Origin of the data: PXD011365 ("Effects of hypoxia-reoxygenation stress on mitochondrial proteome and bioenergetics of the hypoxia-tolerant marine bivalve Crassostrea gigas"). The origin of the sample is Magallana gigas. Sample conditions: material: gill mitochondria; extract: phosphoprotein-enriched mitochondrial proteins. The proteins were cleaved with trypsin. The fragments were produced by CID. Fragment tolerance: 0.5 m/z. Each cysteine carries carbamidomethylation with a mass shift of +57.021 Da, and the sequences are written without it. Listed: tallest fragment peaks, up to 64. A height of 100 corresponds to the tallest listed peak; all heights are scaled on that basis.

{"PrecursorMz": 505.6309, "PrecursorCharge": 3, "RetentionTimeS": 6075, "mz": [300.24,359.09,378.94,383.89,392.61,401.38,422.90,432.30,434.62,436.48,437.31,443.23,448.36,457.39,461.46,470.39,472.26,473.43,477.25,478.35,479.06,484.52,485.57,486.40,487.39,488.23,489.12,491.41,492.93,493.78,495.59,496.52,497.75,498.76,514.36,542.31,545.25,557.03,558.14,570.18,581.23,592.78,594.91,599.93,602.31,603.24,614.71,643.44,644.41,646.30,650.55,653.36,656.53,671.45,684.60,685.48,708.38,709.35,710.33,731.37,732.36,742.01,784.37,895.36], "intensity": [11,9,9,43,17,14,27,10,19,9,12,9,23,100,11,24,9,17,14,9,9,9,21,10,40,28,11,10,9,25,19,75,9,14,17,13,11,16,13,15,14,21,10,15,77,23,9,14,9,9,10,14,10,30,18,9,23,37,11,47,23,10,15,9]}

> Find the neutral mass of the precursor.
1513.871 Da, found by subtracting 1.00728 from the m/z and multiplying the difference by 3.

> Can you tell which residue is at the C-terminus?
K, lysine.

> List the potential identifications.
KGGTLLTIEGIDLGK (99%)

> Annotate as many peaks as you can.
457.39 (b9(2+) or b5) | 602.31 (y6) | 731.37 (y7) | 383.89 (b8-H2O(2+)) | 671.45 (b7) | 422.90 (y8(2+)) | 603.24 (y6 isotope) | 732.36 (y7 isotope) | 473.43 (y9(2+)) | 784.37 (b8) | 599.93 (b12(2+)) | 542.31 (b11(2+) or a6) | 545.25 (y5) | 656.53 (b13(2+) or y13-H2O(2+)) | 432.30 (y4)